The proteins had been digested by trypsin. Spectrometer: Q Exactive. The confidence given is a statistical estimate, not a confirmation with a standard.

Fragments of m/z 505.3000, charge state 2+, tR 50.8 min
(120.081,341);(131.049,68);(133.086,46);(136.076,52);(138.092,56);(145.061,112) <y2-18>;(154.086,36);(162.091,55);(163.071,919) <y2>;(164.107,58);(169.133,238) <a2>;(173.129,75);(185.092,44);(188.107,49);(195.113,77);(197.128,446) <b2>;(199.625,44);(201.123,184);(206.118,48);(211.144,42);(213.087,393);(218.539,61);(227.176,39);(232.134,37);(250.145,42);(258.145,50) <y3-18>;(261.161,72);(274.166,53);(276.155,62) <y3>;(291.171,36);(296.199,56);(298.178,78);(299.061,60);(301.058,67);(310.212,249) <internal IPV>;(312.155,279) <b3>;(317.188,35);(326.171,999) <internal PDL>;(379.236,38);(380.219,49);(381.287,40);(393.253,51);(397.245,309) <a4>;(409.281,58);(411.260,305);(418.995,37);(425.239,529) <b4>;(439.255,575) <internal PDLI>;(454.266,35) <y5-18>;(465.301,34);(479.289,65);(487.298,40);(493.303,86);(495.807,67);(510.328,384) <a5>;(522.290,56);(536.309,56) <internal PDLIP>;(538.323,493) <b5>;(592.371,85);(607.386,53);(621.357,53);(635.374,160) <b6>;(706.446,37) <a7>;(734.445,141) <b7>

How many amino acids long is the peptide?
It has 10 residues.

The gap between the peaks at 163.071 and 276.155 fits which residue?
The step is 113.084; leucine or isoleucine (L/I) has residue mass 113.084 and matches it.

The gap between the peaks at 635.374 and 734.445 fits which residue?
The interval measures 99.071 and matches valine (V), residue mass 99.068.

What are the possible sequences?
VPDLIPVISG, 99%

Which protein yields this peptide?
Elongation factor 3 (CC77DRAFT_1023106, A0A177DEN4, Alternaria alternata), residues 184 to 193 (not unique: other genes encoding it, 1).

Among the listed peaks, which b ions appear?
b2, b3, b4, b5, b6 and b7.

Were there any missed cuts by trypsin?
Count: 0.

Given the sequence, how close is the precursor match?
Error in ppm: -0.1 (calculated m/z 505.3001).